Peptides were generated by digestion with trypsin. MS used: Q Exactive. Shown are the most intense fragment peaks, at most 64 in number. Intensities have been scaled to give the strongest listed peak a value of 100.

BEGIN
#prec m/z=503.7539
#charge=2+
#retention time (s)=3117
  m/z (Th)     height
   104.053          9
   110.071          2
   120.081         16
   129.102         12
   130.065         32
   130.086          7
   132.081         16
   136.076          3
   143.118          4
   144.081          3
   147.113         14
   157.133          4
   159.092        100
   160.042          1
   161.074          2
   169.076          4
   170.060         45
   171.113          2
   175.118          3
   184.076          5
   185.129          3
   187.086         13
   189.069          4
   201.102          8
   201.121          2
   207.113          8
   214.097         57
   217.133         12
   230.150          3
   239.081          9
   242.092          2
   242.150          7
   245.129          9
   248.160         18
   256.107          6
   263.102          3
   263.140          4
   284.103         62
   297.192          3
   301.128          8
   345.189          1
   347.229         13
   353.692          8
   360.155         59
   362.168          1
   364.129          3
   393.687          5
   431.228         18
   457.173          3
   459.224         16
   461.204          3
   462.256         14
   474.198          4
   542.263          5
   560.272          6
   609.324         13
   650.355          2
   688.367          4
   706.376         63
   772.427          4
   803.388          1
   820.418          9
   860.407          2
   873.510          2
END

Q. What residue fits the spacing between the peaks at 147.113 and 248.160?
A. The gap is 101.047, which matches threonine (T), residue mass 101.048.

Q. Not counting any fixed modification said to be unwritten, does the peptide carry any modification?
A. No.

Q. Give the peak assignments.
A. 120.08: imm(F), 129.10: y1-H2O+, 130.09: y1-NH3+, 147.11: y1+, 159.09: imm(W), 201.12: internal VT, 217.13: internal PF-CO, 230.15: y2-H2O+, 245.13: internal PF, 248.16: y2+, 263.10: internal FD, 284.10: b2-NH3+, 301.13: b2+, 347.23: y3+, 353.69: y6++, 360.16: internal PFD, 459.22: internal PFDV, 462.26: y4+, 474.20: internal NPFD, 560.27: internal PFDVT, 609.32: y5+, 688.37: y6-H2O+, 706.38: y6+, 803.39: y7-NH3+, 820.42: y7+

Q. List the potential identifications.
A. WNPFDVTK - 99%

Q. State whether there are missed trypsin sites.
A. Count: 0.